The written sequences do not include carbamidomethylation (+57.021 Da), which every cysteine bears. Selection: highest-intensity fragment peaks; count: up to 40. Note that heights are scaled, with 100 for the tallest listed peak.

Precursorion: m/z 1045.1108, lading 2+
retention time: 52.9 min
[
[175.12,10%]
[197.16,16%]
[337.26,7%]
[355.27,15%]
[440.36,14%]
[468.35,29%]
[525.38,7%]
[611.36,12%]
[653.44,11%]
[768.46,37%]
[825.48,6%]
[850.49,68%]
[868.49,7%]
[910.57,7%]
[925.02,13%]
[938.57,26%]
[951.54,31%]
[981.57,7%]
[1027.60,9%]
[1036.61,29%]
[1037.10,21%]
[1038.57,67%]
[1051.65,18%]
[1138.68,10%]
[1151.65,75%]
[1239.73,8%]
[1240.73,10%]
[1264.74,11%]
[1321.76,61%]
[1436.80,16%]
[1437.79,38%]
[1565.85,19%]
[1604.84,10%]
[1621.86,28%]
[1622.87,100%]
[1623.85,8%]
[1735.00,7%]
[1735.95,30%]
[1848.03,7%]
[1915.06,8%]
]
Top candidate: KLLIGQDGILSTPAASHVIR
Conf.: 99%
Runners-up: nothing close
Modified residues: none | Elemental formula: C93H161N27O27 | Monoisotopic mass: 2088.2055 Da | Error: +0.7 ppm | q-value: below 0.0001 | Measured neutral mass: 2088.207 Da | Order taken from the database: K1-L2, P13-A15, S16-I19
Fragment annotation: 175.12 is y1, 611.36 is y5, 850.49 is y8, 951.54 is y9, 1038.57 is y10, 1151.65 is y11, 1264.74 is y12, 1321.76 is y13, 1621.86 is y16, 1848.03 is y18, 355.27 is b3, 468.35 is b4, 525.38 is b5, 653.44 is b6, 768.46 is b7, 825.48 is b8, 938.57 is b9, 1051.65 is b10, 1138.68 is b11, 1239.73 is b12, 1604.84 is y16-NH3, 337.26 is b3-H2O, 440.36 is a4, 910.57 is a9, 1240.73 is b12 isotope

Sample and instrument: The specimen is from Sordaria macrospora. The sample: strain: R19027 (wild type); genotype: wild type; genome: PRJNA391581; material: mycelium; time: 7 days; medium: BMM liquid medium; method: trypsin digestion, pH 8. Digestion: trypsin.